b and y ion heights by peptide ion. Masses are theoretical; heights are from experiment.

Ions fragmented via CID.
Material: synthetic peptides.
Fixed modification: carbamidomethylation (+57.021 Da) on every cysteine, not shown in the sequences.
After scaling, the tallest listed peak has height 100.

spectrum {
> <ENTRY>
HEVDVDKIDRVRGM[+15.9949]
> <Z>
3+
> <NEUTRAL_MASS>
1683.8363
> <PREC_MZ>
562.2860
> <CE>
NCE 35
Ion m/z,Rel. Int.,Annotation
166.053,1,y(1)
223.075,1,y(2)
241.106,1,b(4)^2+
267.109,17,b(2)
317.676,9,y(5)^2+
348.153,6,b(6)^2+
366.177,3,b(3)
375.190,1,y(6)^2+
379.176,1,y(3)
412.201,1,b(7)^2+
478.244,3,y(4)
481.204,11,b(4)
495.779,55,y(8)^2+
526.256,4,b(9)^2+
553.293,7,y(9)^2+
580.273,3,b(5)
602.827,29,y(10)^2+
604.307,6,b(10)^2+
634.345,4,y(5)
653.841,1,b(11)^2+
660.340,18,y(11)^2+
695.299,29,b(6)
709.875,100,y(12)^2+
749.372,1,y(6)
760.402,2,b(13)^2+
774.396,70,y(13)^2+
823.394,1,b(7)
862.456,2,y(7)
936.479,1,b(8)
990.551,1,y(8)
1051.505,4,b(9)
}

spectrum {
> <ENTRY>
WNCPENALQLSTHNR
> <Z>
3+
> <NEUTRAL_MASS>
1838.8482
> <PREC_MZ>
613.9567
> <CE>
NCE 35
Ion m/z,Rel. Int.,Annotation
175.119,1,y(1)
264.138,1,y(4)^2+
289.162,1,y(2)
301.130,9,b(2)
307.654,1,y(5)^2+
364.196,2,y(6)^2+
426.221,4,y(3)
428.225,4,y(7)^2+
461.160,14,b(3)
484.767,3,y(8)^2+
520.286,6,y(9)^2+
527.268,5,y(4)
558.213,4,b(4)
577.307,13,y(10)^2+
614.300,1,y(5)
641.829,2,y(11)^2+
687.255,1,b(5)
690.355,60,y(12)^2+
727.385,4,y(6)
770.370,100,y(13)^2+
776.354,1,b(13)^2+
801.298,1,b(6)
827.392,24,y(14)^2+
833.376,1,b(14)^2+
855.443,12,y(7)
872.336,2,b(7)
968.527,2,y(8)
985.420,1,b(8)
1039.564,1,y(9)
1113.478,1,b(9)
1226.562,1,b(10)
1379.703,1,y(12)
}

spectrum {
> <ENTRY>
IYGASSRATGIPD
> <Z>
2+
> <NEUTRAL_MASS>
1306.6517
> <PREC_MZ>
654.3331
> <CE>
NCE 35
Ion m/z,Rel. Int.,Annotation
231.098,38,y(2)
277.155,1,b(2)
334.176,1,b(3)
344.182,1,y(3)
365.198,1,y(7)^2+
368.193,1,b(7)^2+
401.203,1,y(4)
405.213,1,b(4)
452.230,1,y(9)^2+
454.235,1,b(9)^2+
482.746,1,b(10)^2+
492.245,1,b(5)
502.251,1,y(5)
516.259,1,y(11)^2+
539.288,7,b(11)^2+
573.288,1,y(6)
579.277,1,b(6)
587.814,4,b(12)^2+
597.791,1,y(12)^2+
729.389,1,y(7)
735.378,1,b(7)
806.416,2,b(8)
816.421,2,y(8)
903.453,3,y(9)
907.463,6,b(9)
964.485,3,b(10)
974.490,1,y(10)
1031.512,6,y(11)
1077.569,100,b(11)
1174.621,1,b(12)
1194.575,1,y(12)
}

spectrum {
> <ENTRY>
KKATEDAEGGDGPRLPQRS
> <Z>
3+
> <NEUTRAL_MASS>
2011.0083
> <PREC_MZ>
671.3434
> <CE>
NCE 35
Ion m/z,Rel. Int.,Annotation
215.145,1,b(4)^2+
244.135,1,y(4)^2+
257.197,2,b(2)
262.151,1,y(2)
328.234,1,b(3)
337.179,1,b(6)^2+
378.727,1,y(6)^2+
390.210,1,y(3)
427.254,1,y(7)^2+
429.282,1,b(4)
437.219,1,b(8)^2+
455.764,100,y(8)^2+
487.262,4,y(4)
494.241,1,b(10)^2+
513.278,1,y(9)^2+
541.789,1,y(10)^2+
551.754,1,b(11)^2+
558.325,2,b(5)
570.299,12,y(11)^2+
580.265,1,b(12)^2+
600.346,3,y(5)
628.791,57,b(13)^2+
634.821,4,y(12)^2+
670.339,1,y(13)^2+
673.352,1,b(6)
706.842,1,b(14)^2+
727.853,6,y(14)^2+
744.389,1,b(7)
756.448,1,y(6)
763.384,1,b(15)^2+
792.374,7,y(15)^2+
811.910,1,b(16)^2+
842.898,21,y(16)^2+
853.500,1,y(7)
873.431,2,b(8)
875.940,1,b(17)^2+
878.416,67,y(17)^2+
910.522,5,y(8)
930.453,1,b(9)
942.464,21,y(18)^2+
987.474,1,b(10)
1025.549,1,y(9)
1082.570,1,y(10)
1102.501,15,b(11)
1139.592,1,y(11)
1159.523,1,b(12)
1256.575,1,b(13)
1268.634,1,y(12)
1339.671,1,y(13)
1412.676,1,b(14)
1454.698,1,y(14)
}

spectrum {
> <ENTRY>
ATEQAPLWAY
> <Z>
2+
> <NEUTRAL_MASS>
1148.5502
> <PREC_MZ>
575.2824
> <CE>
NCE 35
Ion m/z,Rel. Int.,Annotation
173.092,1,b(2)
182.081,22,y(1)
253.118,16,y(2)
302.135,1,b(3)
430.193,7,b(4)
439.198,17,y(3)
501.230,75,b(5)
552.282,15,y(4)
598.283,3,b(6)
649.334,100,y(5)
711.367,21,b(7)
720.372,13,y(6)
848.430,2,y(7)
897.446,26,b(8)
968.484,48,b(9)
}

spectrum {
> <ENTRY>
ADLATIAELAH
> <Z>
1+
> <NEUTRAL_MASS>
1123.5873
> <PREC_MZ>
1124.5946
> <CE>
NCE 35
Ion m/z,Rel. Int.,Annotation
340.198,8,y(3)
371.193,5,b(4)
469.241,18,y(4)
472.240,6,b(5)
540.278,46,y(5)
585.324,18,b(6)
653.362,18,y(6)
656.361,20,b(7)
754.409,19,y(7)
785.404,79,b(8)
825.446,11,y(8)
898.488,85,b(9)
938.531,100,y(9)
969.525,58,b(10)
1053.557,1,y(10)
}

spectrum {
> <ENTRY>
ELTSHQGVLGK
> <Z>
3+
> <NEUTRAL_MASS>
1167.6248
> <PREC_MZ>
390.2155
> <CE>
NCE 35
Ion m/z,Rel. Int.,Annotation
147.113,2,y(1)
159.113,1,y(3)^2+
204.134,3,y(2)
208.647,1,y(4)^2+
237.158,1,y(5)^2+
243.134,2,b(2)
301.187,2,y(6)^2+
317.218,16,y(3)
344.182,1,b(3)
369.716,10,y(7)^2+
413.233,100,y(8)^2+
416.287,3,y(4)
426.714,1,b(8)^2+
431.214,1,b(4)
463.756,54,y(9)^2+
473.308,3,y(5)
483.256,1,b(9)^2+
511.767,1,b(10)^2+
520.298,1,y(10)^2+
568.273,1,b(5)
601.367,1,y(6)
738.426,1,y(7)
}